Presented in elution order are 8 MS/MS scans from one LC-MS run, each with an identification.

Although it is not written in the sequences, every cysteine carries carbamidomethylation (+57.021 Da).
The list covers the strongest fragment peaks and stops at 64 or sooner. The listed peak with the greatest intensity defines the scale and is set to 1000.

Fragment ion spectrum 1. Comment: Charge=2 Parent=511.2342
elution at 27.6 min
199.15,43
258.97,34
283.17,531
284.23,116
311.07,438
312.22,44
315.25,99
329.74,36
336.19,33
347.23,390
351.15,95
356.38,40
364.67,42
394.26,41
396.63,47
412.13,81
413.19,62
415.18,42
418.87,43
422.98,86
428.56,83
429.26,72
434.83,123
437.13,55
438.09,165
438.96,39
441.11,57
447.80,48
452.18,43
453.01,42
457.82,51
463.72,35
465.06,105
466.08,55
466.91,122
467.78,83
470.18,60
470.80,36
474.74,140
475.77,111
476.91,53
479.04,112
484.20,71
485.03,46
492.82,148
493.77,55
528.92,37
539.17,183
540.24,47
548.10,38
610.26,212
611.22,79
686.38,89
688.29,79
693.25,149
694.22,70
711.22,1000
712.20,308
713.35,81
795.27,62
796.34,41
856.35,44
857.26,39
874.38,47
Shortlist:
1) FYTATSGM[+15.9949]K (99%)
Mass error: -4.7 ppm
Peak assignments:
283.17 → a2
311.07 → b2
347.23 → y7-H2O 2+
351.15 → y3
412.13 → b3
438.09 → y4
438.96 → y4 isotope
465.06 → b4-H2O
539.17 → y5
540.24 → y5 isotope
610.26 → y6
611.22 → y6 isotope
693.25 → y7-H2O
711.22 → y7
712.20 → y7 isotope
856.35 → y8-H2O
874.38 → y8

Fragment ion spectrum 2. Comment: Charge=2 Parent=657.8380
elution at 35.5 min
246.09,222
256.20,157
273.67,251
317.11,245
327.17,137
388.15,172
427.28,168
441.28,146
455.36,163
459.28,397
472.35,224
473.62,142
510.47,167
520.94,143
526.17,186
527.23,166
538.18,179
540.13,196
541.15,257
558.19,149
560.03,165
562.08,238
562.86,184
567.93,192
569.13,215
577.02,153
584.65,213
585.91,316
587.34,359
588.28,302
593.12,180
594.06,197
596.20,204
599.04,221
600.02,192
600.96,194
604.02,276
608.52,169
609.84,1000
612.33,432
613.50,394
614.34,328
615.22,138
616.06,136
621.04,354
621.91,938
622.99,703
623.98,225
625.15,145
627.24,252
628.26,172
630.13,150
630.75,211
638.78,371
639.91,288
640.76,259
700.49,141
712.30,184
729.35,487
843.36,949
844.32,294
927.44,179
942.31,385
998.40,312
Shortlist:
1) VDSAVNAAQAAAAR (99%)
Mass error: -5.6 ppm
Peak assignments:
246.09 → y2
317.11 → y3
388.15 → y4
441.28 → y5-H2O
459.28 → y5
472.35 → b5
558.19 → a6
569.13 → b6-NH3 or y6-H2O
587.34 → y6
608.52 → y13 2+
712.30 → y8-NH3
729.35 → y8
843.36 → y9
844.32 → y9 isotope
927.44 → b10
942.31 → y10
998.40 → b11

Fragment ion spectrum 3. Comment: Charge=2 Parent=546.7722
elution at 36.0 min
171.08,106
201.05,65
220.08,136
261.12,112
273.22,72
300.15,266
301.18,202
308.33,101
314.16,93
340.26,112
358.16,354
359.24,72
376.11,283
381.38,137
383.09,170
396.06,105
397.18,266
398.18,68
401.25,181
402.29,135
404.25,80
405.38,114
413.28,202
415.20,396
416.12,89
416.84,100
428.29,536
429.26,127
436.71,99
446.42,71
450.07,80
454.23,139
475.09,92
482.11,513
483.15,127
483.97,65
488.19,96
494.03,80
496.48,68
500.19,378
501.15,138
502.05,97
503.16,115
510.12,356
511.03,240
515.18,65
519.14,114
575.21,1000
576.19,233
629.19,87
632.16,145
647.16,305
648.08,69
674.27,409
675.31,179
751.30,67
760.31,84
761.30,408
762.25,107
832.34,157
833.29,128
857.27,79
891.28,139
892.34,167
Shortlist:
1) EMASVM[+15.9949]PLAK (99%)
Mass error: -5.2 ppm
Peak assignments:
201.05 → y2-NH3
261.12 → b2
314.16 → y3-NH3 or b3-H2O
416.84 → y8 2+
428.29 → y4
429.26 → y4 isotope
482.11 → y9 2+
500.19 → b5-H2O
501.15 → b5-H2O isotope
575.21 → y5
576.19 → y5 isotope
647.16 → b6-H2O
648.08 → b6-H2O isotope
674.27 → y6
675.31 → y6 isotope
761.30 → y7
832.34 → y8
857.27 → b8-H2O

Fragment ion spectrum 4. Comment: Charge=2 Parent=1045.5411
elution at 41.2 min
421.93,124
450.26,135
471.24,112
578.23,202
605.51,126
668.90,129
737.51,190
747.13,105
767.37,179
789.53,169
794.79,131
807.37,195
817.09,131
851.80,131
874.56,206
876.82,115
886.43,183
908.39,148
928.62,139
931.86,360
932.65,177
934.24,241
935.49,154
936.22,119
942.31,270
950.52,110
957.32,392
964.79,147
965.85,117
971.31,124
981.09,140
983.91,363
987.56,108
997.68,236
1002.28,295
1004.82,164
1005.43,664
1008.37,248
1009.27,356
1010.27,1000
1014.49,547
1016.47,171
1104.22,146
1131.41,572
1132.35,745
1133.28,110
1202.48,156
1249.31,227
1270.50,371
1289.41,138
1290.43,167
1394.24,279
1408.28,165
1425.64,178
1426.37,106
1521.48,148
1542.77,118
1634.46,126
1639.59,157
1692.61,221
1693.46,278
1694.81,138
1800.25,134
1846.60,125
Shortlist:
1) LNAVSSGGDSAPVQAAGPAPVPK (90%)
Mass error: -6.1 ppm
Peak assignments:
807.37 → y9
931.86 → y21 2+
942.31 → b11-NH3
1131.41 → y12
1202.48 → y13
1289.41 → y14
1425.64 → b16
1692.61 → y19
1693.46 → y19 isotope
1846.60 → b21

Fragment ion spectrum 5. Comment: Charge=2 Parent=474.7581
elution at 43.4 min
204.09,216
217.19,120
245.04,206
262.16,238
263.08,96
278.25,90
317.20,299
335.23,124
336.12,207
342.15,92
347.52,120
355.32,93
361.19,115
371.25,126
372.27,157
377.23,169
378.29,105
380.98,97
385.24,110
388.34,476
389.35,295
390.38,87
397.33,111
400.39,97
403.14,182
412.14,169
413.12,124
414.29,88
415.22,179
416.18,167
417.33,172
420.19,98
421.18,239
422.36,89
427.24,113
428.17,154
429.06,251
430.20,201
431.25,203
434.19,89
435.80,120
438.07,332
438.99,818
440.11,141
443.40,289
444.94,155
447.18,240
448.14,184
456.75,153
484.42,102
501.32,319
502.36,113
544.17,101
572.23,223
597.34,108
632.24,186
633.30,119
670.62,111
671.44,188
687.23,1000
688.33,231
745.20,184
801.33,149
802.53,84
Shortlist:
1) FNDALALGK (99%)
Mass error: -6.3 ppm
Peak assignments:
204.09 → y2
245.04 → b2-NH3
262.16 → b2
317.20 → y3
377.23 → b3
388.34 → y4
501.32 → y5
502.36 → y5 isotope
544.17 → b5-NH3
572.23 → y6
632.24 → b6
687.23 → y7
688.33 → y7 isotope
745.20 → b7
801.33 → y8
802.53 → y8 isotope

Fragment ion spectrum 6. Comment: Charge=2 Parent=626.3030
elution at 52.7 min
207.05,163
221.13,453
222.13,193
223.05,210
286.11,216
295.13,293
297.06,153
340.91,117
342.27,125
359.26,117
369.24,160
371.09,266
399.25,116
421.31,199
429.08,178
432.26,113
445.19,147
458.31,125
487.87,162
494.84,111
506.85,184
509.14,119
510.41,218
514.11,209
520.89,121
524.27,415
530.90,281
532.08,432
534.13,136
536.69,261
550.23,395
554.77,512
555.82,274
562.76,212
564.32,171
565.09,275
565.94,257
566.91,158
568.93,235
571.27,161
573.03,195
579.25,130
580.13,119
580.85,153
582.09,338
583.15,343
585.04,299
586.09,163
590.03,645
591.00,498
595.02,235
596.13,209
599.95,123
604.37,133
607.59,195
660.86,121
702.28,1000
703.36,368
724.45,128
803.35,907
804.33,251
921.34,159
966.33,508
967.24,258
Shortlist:
1) DGLYTPGMELR (90%)
Mass error: -4.1 ppm
Peak assignments:
286.11 → b3
550.23 → b5
568.93 → y10 2+
702.28 → y6
703.36 → y6 isotope
803.35 → y7
804.33 → y7 isotope
966.33 → y8
967.24 → y8 isotope

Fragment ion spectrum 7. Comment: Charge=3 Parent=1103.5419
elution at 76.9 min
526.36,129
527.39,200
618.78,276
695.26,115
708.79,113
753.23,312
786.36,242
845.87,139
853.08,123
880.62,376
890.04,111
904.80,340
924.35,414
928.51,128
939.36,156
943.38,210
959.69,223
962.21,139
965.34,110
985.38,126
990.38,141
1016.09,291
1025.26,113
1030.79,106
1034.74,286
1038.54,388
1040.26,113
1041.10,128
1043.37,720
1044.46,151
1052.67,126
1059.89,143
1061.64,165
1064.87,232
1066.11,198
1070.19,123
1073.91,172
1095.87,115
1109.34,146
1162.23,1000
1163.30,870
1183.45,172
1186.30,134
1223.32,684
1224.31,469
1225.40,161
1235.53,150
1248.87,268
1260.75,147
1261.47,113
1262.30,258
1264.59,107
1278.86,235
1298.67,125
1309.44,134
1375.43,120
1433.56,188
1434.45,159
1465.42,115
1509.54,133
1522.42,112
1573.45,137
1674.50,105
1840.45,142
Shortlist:
1) KYYANVNWALPISDNQGLVFDFNIYDTK (90%)
Mass error: -4.6 ppm
Peak assignments:
753.23 → y6
853.08 → b7
939.36 → b16 2+
1043.37 → y18 2+
1064.87 → b19-H2O 2+
1073.91 → b19 2+
1162.23 → y9
1163.30 → y9 isotope
1223.32 → b10
1224.31 → b10 isotope
1261.47 → y10
1278.86 → b22 2+
1433.56 → b12
1434.45 → b12 isotope
1509.54 → y26 2+

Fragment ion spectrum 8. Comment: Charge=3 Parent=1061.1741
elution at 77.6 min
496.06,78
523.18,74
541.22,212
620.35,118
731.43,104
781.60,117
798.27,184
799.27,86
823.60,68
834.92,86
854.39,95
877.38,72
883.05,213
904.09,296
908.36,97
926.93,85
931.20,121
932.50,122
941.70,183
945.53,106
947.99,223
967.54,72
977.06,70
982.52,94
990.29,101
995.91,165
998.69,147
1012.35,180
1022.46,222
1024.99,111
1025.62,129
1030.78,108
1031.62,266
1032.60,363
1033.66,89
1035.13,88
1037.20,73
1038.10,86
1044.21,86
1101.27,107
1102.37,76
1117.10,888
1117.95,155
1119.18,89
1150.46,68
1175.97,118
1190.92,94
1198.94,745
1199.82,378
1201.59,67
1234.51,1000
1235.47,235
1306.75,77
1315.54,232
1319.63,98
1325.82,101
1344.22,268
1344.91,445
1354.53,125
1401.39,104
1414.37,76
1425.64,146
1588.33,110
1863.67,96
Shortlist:
1) DTDYGYAYGLQAGVIQDITDKASVELGYR (99%)
Mass error: -7.7 ppm
Peak assignments:
798.27 → y14 2+
823.60 → y7
854.39 → y15 2+
904.09 → y16 2+
931.20 → b8-H2O
932.50 → y17 2+
1022.46 → y9
1117.10 → y21 2+
1198.94 → y22 2+
1234.51 → y23 2+
1306.75 → y24-H2O 2+
1315.54 → y24 2+
1344.22 → y25 2+
1425.64 → y26 2+

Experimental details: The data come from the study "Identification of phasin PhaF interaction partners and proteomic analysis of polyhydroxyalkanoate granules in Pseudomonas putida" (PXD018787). The specimen is from Pseudomonas putida KT2440. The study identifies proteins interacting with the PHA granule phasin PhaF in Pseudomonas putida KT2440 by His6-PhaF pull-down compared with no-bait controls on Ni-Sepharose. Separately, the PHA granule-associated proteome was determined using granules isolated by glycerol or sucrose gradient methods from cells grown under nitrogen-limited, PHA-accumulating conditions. Pull-down eluates or isolated PHA granules run briefly on SDS-PAGE, two gel slices trypsin-digested; nanoLC on Acclaim PepMap C18 (110 min gradient), LTQ-Orbitrap Velos positive mode, top-15 CID. Experimental condition: strain: KT2440; material: PHA granules; medium: M63 nitrogen-limited minimal medium with 15 mM sodium octanoate; time: 24 hours; extract: glycerol gradient granule isolation. Digestion of the proteins employed trypsin. Mass spectrometer: LTQ Orbitrap Velos. Fragmentation method: CID. MS2 resolution: low (0.5 m/z tolerance).